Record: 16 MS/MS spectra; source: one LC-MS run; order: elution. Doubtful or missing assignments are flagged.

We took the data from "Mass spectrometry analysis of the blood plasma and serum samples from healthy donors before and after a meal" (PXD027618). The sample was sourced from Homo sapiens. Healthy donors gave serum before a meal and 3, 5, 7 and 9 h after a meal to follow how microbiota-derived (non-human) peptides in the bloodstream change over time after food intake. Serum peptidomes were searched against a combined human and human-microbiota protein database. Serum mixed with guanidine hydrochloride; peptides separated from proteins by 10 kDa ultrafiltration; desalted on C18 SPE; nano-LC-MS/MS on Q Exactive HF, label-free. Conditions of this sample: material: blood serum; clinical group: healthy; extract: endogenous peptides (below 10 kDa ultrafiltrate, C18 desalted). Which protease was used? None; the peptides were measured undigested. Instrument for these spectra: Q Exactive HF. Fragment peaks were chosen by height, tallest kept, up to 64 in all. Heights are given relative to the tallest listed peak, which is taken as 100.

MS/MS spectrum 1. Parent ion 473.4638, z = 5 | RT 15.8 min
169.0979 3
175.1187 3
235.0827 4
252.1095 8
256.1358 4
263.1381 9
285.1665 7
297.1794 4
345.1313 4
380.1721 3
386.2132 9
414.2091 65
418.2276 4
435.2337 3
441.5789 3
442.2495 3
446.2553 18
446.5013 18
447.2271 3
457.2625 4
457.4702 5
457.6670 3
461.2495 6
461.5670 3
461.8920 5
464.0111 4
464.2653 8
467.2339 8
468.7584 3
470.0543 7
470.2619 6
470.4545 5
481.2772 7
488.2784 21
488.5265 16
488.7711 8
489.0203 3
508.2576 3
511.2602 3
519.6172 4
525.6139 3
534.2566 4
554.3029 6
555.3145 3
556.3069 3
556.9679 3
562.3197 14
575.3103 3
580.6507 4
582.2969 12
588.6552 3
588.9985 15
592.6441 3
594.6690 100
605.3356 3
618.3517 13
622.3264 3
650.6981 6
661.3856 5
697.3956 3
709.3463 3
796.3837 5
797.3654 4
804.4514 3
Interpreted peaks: 175.1187 (y1) | 481.2772 (y12+++) | 519.6172 (y13+++) | 562.3197 (y14+++) | 594.6690 (y15+++) | 618.3517 (y16+++) | 650.6981 (y17+++) | 285.1665 (b2) | 414.2091 (b3) | 511.2602 (b4) | 256.1358 (b4++) | 582.2969 (b5) | 556.3069 (y5-NH3) | 386.2132 (a3) | 554.3029 (a5) | 470.0543 (parent-NH3^5) | 169.0979 (internal PA)
Peptide candidates:
1. RQEPAPKDREAKVERPSTLR, probability 0.90
Modified residues: none
Chemical formula: C99H171N35O32
Precursor error: -0.1 ppm
Protein: Uncharacterized protein C1orf198 (C1orf198, Q9H425)
Position in protein: 230-249
Species: Homo sapiens
Order not shown by the fragments: R1-Q2, R9-L19

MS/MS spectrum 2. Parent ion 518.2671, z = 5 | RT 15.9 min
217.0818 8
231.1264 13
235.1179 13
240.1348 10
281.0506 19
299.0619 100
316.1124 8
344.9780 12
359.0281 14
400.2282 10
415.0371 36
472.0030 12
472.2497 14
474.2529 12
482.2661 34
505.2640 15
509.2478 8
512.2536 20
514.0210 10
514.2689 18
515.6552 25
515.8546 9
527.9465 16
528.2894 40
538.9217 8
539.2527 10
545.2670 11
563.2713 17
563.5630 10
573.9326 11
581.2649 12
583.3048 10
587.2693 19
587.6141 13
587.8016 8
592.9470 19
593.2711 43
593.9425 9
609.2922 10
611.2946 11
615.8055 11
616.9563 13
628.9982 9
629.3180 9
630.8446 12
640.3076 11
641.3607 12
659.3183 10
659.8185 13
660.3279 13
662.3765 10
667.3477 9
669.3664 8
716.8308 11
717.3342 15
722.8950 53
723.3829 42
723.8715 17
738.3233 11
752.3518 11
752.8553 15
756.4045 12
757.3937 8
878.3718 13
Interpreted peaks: 400.2282 (y3) | 528.2894 (y4) | 641.3607 (y5) | 630.8446 (y10++) | 722.8950 (y12++) | 482.2661 (y12+++) | 527.9465 (y13+++) | 240.1348 (b2) | 474.2529 (b4) | 878.3718 (b8) | 563.2713 (b10-H2O++) | 667.3477 (internal PSPRTQ)
Peptide candidates:
1. [Gln->pyro-Glu]-QKPHASMDKHPSPRTQHIQQPR, probability 0.90
Modified residues: cyclisation to pyroglutamate on the N-terminus
Chemical formula: C110H175N39O32S
Precursor error: +0.2 ppm
Protein: Death-associated protein 1 (DAP, P51397)
Position in protein: 80-101
Species: Homo sapiens
Order not shown by the fragments: Q1-K2, P3-H4, A5-D8, P11-S12, P13-H17, Q20-R22

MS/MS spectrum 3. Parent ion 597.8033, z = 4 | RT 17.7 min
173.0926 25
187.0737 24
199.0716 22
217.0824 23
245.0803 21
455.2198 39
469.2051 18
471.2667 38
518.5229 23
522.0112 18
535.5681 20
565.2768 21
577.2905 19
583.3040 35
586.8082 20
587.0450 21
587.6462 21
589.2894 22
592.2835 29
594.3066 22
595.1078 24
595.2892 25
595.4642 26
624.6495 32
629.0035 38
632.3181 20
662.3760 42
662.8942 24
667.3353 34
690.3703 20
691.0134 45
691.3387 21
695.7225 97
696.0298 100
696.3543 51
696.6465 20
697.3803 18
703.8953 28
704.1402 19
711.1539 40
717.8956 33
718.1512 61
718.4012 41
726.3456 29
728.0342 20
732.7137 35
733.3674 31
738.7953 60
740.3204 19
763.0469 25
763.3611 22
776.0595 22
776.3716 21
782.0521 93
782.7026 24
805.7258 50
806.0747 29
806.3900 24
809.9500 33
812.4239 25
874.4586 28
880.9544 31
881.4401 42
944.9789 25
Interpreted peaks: 471.2667 (y4) | 881.4401 (y8) | 812.4239 (y14++) | 880.9544 (y15++) | 587.6462 (y15+++) | 944.9789 (y16++)
Peptide candidates:
1. SSEPVQHEESIRKPSPEPRAQ, probability 0.90
Modified residues: none
Chemical formula: C100H162N32O36
Precursor error: +0.5 ppm
Protein: Tight junction protein 2 (TJP2, Q9UDY2)
Position in protein: 952-972
Species: Homo sapiens
Order not shown by the fragments: S1-V5, E8-K13, P14-E17, P18-Q21

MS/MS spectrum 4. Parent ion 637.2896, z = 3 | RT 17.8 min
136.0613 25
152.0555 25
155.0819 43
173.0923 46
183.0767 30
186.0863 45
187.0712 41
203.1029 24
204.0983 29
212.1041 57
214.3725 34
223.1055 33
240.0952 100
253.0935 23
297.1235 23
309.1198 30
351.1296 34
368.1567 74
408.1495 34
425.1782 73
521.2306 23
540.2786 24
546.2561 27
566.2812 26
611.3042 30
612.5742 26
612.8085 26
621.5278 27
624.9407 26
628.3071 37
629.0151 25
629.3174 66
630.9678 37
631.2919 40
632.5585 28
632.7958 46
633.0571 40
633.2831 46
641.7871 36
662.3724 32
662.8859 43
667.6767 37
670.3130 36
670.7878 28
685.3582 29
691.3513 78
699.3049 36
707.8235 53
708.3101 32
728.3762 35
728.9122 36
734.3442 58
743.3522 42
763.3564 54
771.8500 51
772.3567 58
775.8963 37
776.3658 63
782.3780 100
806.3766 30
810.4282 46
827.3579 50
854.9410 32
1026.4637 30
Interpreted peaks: 204.0983 (y2) | 776.3658 (y7) | 707.8235 (y13++) | 743.3522 (y14++) | 771.8500 (y15++) | 240.0952 (b2) | 368.1567 (b3) | 425.1782 (b4) | 186.0863 (y2-H2O) | 187.0712 (y2-NH3) | 670.3130 (y12-H2O++) | 699.3049 (y13-NH3++) | 734.3442 (y14-H2O++) | 763.3564 (y15-NH3++) | 827.3579 (y16-NH3++) | 351.1296 (b3-NH3) | 408.1495 (b4-NH3) | 212.1041 (a2) | 631.2919 (parent-H2O+++) | 772.3567 (y15++ isotope)
Peptide candidates:
1. [Gln->pyro-Glu]-QQQGAGSEHIDHHIQGQG, probability 0.90
Modified residues: cyclisation to pyroglutamate on the N-terminus
Chemical formula: C78H116N28O29
Precursor error: +0.4 ppm
Protein: Drebrin-like protein (DBNL, Q9UJU6)
Position in protein: 351-368
Species: Homo sapiens
Order not shown by the fragments: Q1-Q2, G6-D11, H12-G16, Q17-G18

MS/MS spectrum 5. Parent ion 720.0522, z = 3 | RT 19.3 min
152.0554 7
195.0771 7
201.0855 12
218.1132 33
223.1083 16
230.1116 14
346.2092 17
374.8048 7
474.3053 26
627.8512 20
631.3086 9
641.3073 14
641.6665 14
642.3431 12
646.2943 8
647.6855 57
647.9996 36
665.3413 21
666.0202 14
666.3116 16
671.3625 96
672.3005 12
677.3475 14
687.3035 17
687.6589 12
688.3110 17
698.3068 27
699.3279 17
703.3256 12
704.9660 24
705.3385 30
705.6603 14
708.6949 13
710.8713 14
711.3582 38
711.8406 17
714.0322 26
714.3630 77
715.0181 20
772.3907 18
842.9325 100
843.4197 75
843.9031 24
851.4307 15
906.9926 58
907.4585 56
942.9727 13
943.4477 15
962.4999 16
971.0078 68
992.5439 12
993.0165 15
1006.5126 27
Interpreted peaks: 218.1132 (y2) | 346.2092 (y3) | 474.3053 (y4) | 230.1116 (b2) | 772.3907 (b7) | 843.4197 (b8) | 627.8512 (b12++) | 842.9325 (b16++) | 971.0078 (b18++) | 201.0855 (y2-NH3) | 962.4999 (b18-NH3++) | 714.3630 (parent-NH3+++)
Peptide candidates:
1. TQATVRDAVVGRPSMDKKAQ, probability 0.90
Modified residues: none
Chemical formula: C89H156N30O30S
Precursor error: +1.1 ppm
Protein: Atlastin-3 (ATL3, Q6DD88)
Position in protein: 522-541
Species: Homo sapiens
Order not shown by the fragments: T1-Q2, A3-D7, V9-R12, P13-D16, A19-Q20

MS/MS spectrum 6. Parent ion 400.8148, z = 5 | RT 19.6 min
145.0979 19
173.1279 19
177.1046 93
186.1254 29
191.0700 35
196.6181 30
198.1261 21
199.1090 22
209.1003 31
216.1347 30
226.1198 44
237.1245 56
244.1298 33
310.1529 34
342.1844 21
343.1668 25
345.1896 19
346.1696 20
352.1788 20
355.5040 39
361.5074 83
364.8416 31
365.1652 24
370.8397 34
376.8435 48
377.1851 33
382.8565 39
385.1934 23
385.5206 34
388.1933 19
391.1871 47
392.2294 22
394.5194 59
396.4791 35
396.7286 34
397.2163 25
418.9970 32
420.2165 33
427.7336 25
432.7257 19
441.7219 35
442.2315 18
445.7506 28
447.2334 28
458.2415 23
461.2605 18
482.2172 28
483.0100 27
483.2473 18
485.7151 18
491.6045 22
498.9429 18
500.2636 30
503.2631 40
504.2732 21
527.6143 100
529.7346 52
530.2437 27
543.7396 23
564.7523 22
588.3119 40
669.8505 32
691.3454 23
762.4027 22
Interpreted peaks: 762.4027 (y7) | 445.7506 (y8++) | 503.2631 (y9++) | 588.3119 (y11++) | 669.8505 (y12++) | 216.1347 (b2) | 420.2165 (b4) | 441.7219 (b9++) | 527.6143 (b15+++) | 198.1261 (b2-H2O) | 199.1090 (b2-NH3) | 432.7257 (b9-H2O++) | 392.2294 (a4) | 397.2163 (parent-H2O^5)
Peptide candidates:
1. SKGFGGKYGIDKDKVDKSA, probability 0.99
Modified residues: none
Chemical formula: C88H142N24O29
Precursor error: +0.1 ppm
Protein: Src substrate cortactin (CTTN, Q14247)
Position in protein: 192-210
Species: Homo sapiens
Order not shown by the fragments: S1-K2, G3-F4, G5-K7, D13-V15, D16-A19

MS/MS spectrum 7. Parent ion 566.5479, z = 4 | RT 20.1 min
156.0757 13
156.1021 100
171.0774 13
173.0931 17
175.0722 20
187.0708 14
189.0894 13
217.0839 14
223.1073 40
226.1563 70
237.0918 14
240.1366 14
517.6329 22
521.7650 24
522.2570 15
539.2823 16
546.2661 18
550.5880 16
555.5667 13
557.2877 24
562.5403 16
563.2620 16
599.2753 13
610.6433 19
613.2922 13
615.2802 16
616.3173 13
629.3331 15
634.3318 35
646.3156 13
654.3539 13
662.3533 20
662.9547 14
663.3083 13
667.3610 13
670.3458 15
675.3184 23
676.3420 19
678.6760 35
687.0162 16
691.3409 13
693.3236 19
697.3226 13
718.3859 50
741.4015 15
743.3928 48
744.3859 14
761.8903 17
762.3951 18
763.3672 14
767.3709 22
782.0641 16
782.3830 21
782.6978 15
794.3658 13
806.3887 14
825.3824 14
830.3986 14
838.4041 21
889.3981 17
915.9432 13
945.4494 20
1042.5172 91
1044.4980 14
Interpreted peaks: 743.3928 (y7) | 945.4494 (y9) | 1042.5172 (y10) | 521.7650 (y10++) | 634.3318 (y12++) | 718.3859 (y14++) | 761.8903 (y15++) | 646.3156 (y19+++) | 678.6760 (y20+++) | 613.2922 (b6) | 741.4015 (b7) | 687.0162 (b20+++) | 599.2753 (internal PDGNKS) | 762.3951 (y15++ isotope)
Peptide candidates:
1. KTPDGNKSPAPKPSDLRPGDVS, probability 0.90
Modified residues: none
Chemical formula: C96H159N29O34
Precursor error: +0.9 ppm
Protein: Caldesmon (CALD1, Q05682)
Position in protein: 752-773
Species: Homo sapiens
Order not shown by the fragments: K1-T2, D4-N6, P9-A10, P11-K12, S14-D15, L16-D20, V21-S22

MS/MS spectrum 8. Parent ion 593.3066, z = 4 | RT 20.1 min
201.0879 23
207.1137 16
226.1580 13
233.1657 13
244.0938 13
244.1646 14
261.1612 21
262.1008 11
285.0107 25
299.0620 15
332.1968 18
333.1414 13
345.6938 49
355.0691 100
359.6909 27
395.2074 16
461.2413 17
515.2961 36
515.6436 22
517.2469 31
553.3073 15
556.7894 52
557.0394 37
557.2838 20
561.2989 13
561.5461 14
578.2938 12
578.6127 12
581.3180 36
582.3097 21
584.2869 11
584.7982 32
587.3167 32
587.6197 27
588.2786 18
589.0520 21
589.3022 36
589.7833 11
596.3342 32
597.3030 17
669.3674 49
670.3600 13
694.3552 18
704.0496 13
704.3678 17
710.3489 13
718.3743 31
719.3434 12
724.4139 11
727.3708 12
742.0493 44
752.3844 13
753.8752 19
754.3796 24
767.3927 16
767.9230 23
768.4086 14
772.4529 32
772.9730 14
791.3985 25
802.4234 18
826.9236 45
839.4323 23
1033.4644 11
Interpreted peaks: 262.1008 (y2) | 333.1414 (y3) | 839.4323 (y8) | 669.3674 (y13++) | 791.3985 (y15++) | 826.9236 (y16++) | 597.3030 (y17+++) | 581.3180 (b6) | 718.3743 (b7) | 359.6909 (b7++) | 395.2074 (b8++) | 1033.4644 (b10) | 517.2469 (b10++) | 742.0493 (b22+++) | 244.0938 (y2-H2O) | 589.0520 (parent-NH3++++) | 589.3022 (parent-NH3++++ isotope)
Peptide candidates:
1. AQRPGAHAEDARGTLPGRVPADQ, probability 0.90
Modified residues: none
Chemical formula: C98H160N36O33
Precursor error: +1.0 ppm
Protein: Tyrosine-protein phosphatase non-receptor type 18 (PTPN18, Q99952)
Position in protein: 396-418
Species: Homo sapiens
Order not shown by the fragments: A1-A6, E9-D10, A11-L15, P16-P20

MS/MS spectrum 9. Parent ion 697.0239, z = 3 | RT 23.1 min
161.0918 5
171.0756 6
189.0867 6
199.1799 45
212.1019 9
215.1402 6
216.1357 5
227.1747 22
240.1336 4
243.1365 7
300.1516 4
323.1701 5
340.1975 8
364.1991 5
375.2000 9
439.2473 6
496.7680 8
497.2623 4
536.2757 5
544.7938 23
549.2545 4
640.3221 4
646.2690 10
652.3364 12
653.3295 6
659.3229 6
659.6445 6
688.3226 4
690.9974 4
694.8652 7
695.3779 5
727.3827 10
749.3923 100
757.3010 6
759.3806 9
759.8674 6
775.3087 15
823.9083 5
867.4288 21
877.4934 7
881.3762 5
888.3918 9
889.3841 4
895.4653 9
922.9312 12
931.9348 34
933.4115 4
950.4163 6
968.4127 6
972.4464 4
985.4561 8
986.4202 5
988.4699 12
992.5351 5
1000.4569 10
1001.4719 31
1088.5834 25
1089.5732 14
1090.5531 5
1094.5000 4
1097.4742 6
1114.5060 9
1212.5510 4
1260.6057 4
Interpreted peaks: 652.3364 (y6) | 749.3923 (y7) | 375.2000 (y7++) | 877.4934 (y8) | 439.2473 (y8++) | 1088.5834 (y10) | 544.7938 (y10++) | 694.8652 (y13++) | 759.3806 (y14++) | 823.9083 (y15++) | 867.4288 (y16++) | 931.9348 (y17++) | 988.4699 (y18++) | 659.3229 (y18+++) | 227.1747 (b2) | 1001.4719 (b9) | 1212.5510 (b11) | 536.2757 (y10-NH3++) | 922.9312 (y17-H2O++) | 199.1799 (a2) | 212.1019 (internal PN) | 340.1975 (internal PNK)
Peptide candidates:
1. ILESEEKGDPNKPSGFRSV, probability 0.99
Modified residues: none
Chemical formula: C90H145N25O32
Precursor error: +0.5 ppm
Protein: PDZ and LIM domain protein 1 (PDLIM1, O00151)
Position in protein: 222-240
Species: Homo sapiens
Order not shown by the fragments: K7-D9, P10-N11, S14-V19

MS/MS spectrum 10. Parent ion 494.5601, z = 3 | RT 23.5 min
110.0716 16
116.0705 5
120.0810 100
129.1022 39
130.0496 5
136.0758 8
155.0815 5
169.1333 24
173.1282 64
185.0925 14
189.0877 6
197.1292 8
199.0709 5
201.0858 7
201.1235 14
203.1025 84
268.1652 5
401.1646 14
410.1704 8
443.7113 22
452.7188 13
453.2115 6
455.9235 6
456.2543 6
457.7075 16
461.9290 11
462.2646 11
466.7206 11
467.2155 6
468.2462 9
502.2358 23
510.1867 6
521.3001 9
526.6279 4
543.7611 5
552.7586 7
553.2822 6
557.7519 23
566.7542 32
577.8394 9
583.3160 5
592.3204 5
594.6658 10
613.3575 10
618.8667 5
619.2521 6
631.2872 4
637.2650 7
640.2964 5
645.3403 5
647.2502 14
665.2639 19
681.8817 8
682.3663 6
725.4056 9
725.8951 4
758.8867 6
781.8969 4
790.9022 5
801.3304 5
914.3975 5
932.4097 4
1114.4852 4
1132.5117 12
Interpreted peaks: 203.1025 (y2) | 665.2639 (b6) | 410.1704 (b8++) | 932.4097 (b9) | 466.7206 (b9++) | 502.2358 (b10++) | 1132.5117 (b11) | 566.7542 (b11++) | 640.2964 (b12++) | 185.0925 (y2-H2O) | 199.0709 (b2-H2O) | 510.1867 (b5-H2O) | 647.2502 (b6-H2O) | 801.3304 (b8-H2O) | 401.1646 (b8-H2O++) | 914.3975 (b9-H2O) | 457.7075 (b9-H2O++) | 1114.4852 (b11-H2O) | 557.7519 (b11-H2O++) | 631.2872 (b12-H2O++) | 189.0877 (a2) | 637.2650 (a6) | 155.0815 (internal PG) | 201.0858 (internal AE) | 268.1652 (internal PGI) | 468.2462 (internal PGIAE) | 110.0716 (immonium H) | 120.0810 (immonium F)
Peptide candidates:
1. ESSSHHPGIAEFPS, probability 0.90
Modified residues: none
Chemical formula: C64H92N18O23
Precursor error: +0.1 ppm
Protein: Fibrinogen alpha chain (FGA, P02671)
Position in protein: 559-572
Species: Homo sapiens
Order not shown by the fragments: E1-H6, P7-G8, P13-S14

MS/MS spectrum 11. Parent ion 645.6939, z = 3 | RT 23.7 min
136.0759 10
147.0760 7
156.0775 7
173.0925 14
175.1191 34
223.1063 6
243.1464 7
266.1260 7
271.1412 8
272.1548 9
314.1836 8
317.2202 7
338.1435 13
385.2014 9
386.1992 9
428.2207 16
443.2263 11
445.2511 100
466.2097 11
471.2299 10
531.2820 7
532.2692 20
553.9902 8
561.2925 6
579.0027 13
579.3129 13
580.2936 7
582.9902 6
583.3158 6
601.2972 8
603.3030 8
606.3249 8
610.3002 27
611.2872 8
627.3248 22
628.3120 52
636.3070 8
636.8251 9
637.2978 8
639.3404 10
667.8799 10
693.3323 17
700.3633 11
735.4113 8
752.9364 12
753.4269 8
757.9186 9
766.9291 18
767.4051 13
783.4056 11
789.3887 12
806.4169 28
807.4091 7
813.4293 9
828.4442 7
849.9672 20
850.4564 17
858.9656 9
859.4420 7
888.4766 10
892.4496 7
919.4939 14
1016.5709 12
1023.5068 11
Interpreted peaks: 317.2202 (y3) | 888.4766 (y8) | 1016.5709 (y9) | 579.0027 (y15+++) | 338.1435 (b3) | 466.2097 (b4) | 693.3323 (b6) | 806.4169 (b7) | 919.4939 (b8) | 386.1992 (y7-H2O++) | 789.3887 (b7-NH3) | 173.0925 (a2)
Peptide candidates:
1. AEHQINLIKVDDNKKLG, probability 0.90
Modified residues: none
Chemical formula: C84H143N25O27
Precursor error: +0.7 ppm
Protein: Small ribosomal subunit protein eS12 (RPS12, P25398)
Position in protein: 70-86
Species: Homo sapiens
Order not shown by the fragments: A1-E2, I5-N6, V10-K14, K15-G17

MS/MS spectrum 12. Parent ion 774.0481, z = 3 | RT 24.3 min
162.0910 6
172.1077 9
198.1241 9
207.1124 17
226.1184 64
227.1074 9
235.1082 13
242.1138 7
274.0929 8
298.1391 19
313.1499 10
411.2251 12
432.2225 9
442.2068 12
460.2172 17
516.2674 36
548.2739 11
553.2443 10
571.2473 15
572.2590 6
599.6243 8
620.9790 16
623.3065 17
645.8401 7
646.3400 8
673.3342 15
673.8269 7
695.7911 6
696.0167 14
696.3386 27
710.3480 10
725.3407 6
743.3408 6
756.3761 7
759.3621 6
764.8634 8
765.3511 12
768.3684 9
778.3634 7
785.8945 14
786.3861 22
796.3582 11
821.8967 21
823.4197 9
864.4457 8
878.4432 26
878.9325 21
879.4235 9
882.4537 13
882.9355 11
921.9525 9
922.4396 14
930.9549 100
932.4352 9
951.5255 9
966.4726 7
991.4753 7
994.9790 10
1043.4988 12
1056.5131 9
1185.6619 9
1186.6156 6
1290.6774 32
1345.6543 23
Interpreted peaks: 516.2674 (y5) | 710.3480 (y7) | 823.4197 (y8) | 951.5255 (y9) | 1290.6774 (y12) | 645.8401 (y12++) | 882.4537 (y18++) | 930.9549 (y19++) | 966.4726 (y20++) | 994.9790 (y21++) | 1043.4988 (y22++) | 696.0167 (y22+++) | 235.1082 (b2) | 460.2172 (b5) | 921.9525 (y19-H2O++) | 922.4396 (y19-NH3++) | 442.2068 (b5-H2O) | 207.1124 (a2) | 432.2225 (a5) | 768.3684 (parent-NH3+++) | 226.1184 (internal PGA) | 242.1138 (internal SPG) | 298.1391 (internal PEA) | 313.1499 (internal SQP) | 411.2251 (internal PEAL) | 646.3400 (y12++ isotope)
Peptide candidates:
1. FSPGAPGGSGSQPNQKLGHPEALS, probability 0.90
Modified residues: none
Chemical formula: C100H154N30O34
Precursor error: -0.8 ppm
Protein: Zyxin (ZYX, Q15942)
Position in protein: 280-303
Species: Homo sapiens
Order not shown by the fragments: F1-S2, G7-Q12, P13-Q15, G18-H19, P20-S24

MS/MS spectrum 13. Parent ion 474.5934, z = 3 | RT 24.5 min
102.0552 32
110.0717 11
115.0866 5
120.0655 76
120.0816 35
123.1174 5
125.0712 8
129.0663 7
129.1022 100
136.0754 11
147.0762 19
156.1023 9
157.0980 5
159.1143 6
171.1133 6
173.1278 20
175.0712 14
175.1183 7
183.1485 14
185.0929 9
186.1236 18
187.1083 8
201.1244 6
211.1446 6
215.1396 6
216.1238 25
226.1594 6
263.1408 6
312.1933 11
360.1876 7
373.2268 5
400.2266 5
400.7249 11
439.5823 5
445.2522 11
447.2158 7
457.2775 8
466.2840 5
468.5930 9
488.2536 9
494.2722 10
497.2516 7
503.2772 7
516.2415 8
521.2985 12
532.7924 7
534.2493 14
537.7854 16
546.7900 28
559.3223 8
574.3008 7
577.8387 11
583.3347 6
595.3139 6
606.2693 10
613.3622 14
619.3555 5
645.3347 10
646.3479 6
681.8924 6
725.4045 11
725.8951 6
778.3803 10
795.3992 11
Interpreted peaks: 120.0655 (y1) | 175.0712 (b2) | 360.1876 (b4) | 447.2158 (b5) | 534.2493 (b6) | 778.3803 (b8) | 503.2772 (b10++) | 546.7900 (b11++) | 595.3139 (b12++) | 102.0552 (y1-H2O) | 215.1396 (y2-H2O) | 312.1933 (y3-H2O) | 516.2415 (b6-H2O) | 494.2722 (b10-H2O++) | 537.7854 (b11-H2O++) | 147.0762 (a2) | 468.5930 (parent-H2O+++) | 559.3223 (internal PFKVS) | 120.0816 (immonium F)
Peptide candidates:
1. SSGKSSPFKVSPLT, probability 0.99
Modified residues: none
Chemical formula: C63H104N16O21
Precursor error: +1.5 ppm
Protein: Caveolae-associated protein 2 (CAVIN2, O95810)
Position in protein: 283-296
Species: Homo sapiens
Order not shown by the fragments: G3-K4, P7-F8, K9-V10

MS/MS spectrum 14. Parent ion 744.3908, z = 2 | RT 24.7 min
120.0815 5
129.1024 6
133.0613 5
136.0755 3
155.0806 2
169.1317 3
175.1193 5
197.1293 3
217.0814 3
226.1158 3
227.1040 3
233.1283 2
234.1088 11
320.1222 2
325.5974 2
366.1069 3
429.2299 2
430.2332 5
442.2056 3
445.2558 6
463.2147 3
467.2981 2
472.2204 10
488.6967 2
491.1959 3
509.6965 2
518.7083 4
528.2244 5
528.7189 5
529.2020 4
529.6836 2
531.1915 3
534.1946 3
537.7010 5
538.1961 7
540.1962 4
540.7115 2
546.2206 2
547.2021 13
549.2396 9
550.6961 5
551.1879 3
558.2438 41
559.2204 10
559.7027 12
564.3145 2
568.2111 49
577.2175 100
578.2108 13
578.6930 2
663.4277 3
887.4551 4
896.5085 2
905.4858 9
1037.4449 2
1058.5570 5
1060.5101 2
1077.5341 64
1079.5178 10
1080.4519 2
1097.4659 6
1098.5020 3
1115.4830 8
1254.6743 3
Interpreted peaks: 133.0613 (y1) | 234.1088 (y2) | 430.2332 (y4) | 1058.5570 (b10) | 1254.6743 (b12) | 217.0814 (y2-NH3) | 233.1283 (a2) | 136.0755 (immonium Y)
Peptide candidates:
1. YPETTPKGLAPVTN, probability 0.90
Modified residues: none
Chemical formula: C67H106N16O22
Precursor error: +0.2 ppm
Protein: Inositol 1,4,5-triphosphate receptor associated 1 (IRAG1, Q9Y6F6)
Position in protein: 290-303
Species: Homo sapiens
Order not shown by the fragments: Y1-A10, P11-V12

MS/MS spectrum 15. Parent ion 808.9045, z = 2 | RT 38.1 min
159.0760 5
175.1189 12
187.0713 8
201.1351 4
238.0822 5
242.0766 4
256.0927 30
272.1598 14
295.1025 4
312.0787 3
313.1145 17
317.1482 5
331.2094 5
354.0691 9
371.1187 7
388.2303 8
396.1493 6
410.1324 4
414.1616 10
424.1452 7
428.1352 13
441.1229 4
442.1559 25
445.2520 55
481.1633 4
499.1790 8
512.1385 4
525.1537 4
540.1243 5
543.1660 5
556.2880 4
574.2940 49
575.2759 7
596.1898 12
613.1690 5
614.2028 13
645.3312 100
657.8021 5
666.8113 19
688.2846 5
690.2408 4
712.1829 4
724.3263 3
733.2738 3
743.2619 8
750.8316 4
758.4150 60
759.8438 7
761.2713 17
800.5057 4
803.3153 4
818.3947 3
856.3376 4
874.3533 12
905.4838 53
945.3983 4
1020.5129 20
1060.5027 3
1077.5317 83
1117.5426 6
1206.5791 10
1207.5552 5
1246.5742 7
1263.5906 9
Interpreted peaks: 818.3947 (y8) | 1060.5027 (y10) | 1117.5426 (y11) | 1246.5742 (y12) | 159.0760 (b2) | 272.1598 (b3)
Peptide candidates:
1. SALVEGEIAEEAAEKA, probability 0.90
Modified residues: none
Chemical formula: C68H113N17O28
Precursor error: +0.2 ppm
Protein: Caveolae-associated protein 2 (CAVIN2, O95810)
Position in protein: 344-359
Species: Homo sapiens
Order not shown by the fragments: S1-A2, E7-I8, A9-A16

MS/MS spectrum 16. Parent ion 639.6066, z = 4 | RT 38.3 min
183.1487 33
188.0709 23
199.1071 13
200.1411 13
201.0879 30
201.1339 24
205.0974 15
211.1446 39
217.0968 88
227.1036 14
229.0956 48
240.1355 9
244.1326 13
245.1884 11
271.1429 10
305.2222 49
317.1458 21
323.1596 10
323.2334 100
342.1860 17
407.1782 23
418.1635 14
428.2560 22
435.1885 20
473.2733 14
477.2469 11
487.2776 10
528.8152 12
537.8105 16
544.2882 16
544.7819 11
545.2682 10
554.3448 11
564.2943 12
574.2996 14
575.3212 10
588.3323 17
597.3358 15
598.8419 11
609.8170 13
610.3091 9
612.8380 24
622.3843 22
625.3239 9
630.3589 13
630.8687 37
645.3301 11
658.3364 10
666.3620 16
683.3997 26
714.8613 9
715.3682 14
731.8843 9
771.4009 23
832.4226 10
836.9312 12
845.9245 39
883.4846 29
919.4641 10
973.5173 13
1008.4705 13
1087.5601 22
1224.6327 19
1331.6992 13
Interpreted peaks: 245.1884 (y2) | 666.3620 (y13++) | 731.8843 (y14++) | 201.0879 (b2) | 883.4846 (b8) | 612.8380 (b11++)
Peptide candidates:
1. AEEKSKPIPIMPASPQKGHAVNLL, probability 0.60